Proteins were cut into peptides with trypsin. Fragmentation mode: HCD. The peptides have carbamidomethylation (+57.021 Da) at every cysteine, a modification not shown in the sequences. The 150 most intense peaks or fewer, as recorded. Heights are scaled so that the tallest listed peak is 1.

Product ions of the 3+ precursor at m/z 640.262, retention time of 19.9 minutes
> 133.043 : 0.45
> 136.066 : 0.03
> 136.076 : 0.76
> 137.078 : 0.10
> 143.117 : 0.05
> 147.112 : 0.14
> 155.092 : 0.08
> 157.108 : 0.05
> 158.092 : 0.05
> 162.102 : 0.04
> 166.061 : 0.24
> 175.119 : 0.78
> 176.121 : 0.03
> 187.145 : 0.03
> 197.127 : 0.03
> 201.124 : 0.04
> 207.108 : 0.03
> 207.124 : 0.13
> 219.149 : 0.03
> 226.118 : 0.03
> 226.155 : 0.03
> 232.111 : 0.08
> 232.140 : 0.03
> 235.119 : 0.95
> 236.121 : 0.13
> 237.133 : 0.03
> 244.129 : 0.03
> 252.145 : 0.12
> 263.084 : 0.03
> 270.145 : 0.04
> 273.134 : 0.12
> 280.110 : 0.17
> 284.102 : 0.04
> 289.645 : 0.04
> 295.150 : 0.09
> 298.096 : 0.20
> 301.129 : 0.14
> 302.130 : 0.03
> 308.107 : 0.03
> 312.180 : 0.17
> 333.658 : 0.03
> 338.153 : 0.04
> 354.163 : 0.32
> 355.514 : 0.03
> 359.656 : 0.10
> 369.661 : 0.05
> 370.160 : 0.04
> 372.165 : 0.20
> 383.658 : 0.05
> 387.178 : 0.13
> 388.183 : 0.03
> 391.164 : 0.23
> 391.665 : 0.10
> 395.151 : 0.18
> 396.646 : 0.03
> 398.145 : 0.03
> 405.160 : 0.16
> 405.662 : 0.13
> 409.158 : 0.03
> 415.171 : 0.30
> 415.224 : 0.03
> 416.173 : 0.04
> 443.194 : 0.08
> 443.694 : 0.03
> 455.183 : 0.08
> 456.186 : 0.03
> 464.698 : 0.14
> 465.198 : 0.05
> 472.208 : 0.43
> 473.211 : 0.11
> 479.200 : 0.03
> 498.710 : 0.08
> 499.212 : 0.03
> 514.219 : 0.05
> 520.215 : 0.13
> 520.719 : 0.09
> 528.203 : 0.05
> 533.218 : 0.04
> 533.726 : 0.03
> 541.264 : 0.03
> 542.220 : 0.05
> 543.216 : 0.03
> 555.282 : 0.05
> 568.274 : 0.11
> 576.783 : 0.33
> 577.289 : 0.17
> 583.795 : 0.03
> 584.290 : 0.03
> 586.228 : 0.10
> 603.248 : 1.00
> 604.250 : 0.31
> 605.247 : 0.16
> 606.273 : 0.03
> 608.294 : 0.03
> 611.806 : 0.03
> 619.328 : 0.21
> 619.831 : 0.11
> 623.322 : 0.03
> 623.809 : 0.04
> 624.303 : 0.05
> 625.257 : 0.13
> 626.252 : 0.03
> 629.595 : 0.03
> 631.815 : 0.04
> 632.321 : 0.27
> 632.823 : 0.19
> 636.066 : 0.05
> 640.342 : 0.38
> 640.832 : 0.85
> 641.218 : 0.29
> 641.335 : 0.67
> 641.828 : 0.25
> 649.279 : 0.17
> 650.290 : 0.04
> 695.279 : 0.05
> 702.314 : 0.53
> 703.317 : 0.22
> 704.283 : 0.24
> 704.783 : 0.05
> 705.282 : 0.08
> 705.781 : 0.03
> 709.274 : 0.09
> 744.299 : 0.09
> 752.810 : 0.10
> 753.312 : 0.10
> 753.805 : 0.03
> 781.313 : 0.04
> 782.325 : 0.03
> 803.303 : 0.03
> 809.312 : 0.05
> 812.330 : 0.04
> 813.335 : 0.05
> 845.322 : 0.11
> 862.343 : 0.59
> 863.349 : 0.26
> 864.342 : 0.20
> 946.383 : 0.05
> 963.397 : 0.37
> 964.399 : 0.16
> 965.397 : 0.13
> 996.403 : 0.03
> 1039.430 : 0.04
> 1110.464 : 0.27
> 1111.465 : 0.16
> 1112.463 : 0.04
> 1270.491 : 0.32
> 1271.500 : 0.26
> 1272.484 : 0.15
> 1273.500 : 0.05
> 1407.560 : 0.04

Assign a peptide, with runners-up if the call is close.
1. (carb)-AYHPHCFTCVMCHR 0.99

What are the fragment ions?
133.043  immonium C(cam)
136.076  immonium Y
137.078  immonium Y M+1
157.108  y1-H2O+
158.092  y1-NH3+
175.119  y1+
176.121  y1+ M+1
207.124  internal HP-CO
235.119  internal HP
236.121  internal HP M+1
273.134  internal YH-CO
280.110  internal CF-CO
295.150  y2-NH3+
298.096  internal HC
301.129  internal YH
302.130  internal YH M+1
308.107  internal CF
312.180  y2+
387.178  a3+
388.183  a3+ M+1
395.151  internal PHC
405.160  b6++
405.662  b6++ M+1
415.171  b3+
416.173  b3+ M+1
455.183  y3-NH3+
456.186  y3-NH3+ M+1
472.208  y3+
473.211  y3+ M+1
520.215  b8-H2O++
520.719  b8-H2O++ M+1
528.203  internal VMCH
542.220  internal PHCF
586.228  y4-NH3+
603.248  y4+
604.250  y4+ M+1
649.279  b5+
695.279  y10-H2O++
702.314  y5+
703.317  y5+ M+1
704.283  y10++
704.783  y10++ M+1
744.299  y11-NH3++
752.810  y11++
753.312  y11++ M+1
781.313  a6+
809.312  b6+
812.330  y12-H2O++
845.322  y6-NH3+
862.343  y6+
863.349  y6+ M+1
946.383  y7-NH3+
963.397  y7+
964.399  y7+ M+1
965.397  y7+ M+2
1039.430  b8-H2O+
1110.464  y8+
1111.465  y8+ M+1
1112.463  y8+ M+2
1270.491  y9+
1271.500  y9+ M+1
1407.560  y10+

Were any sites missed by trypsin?
Zero.

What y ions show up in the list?
y1, y2, y3, y4, y5, y6, y7, y8, y9, y10 and y11.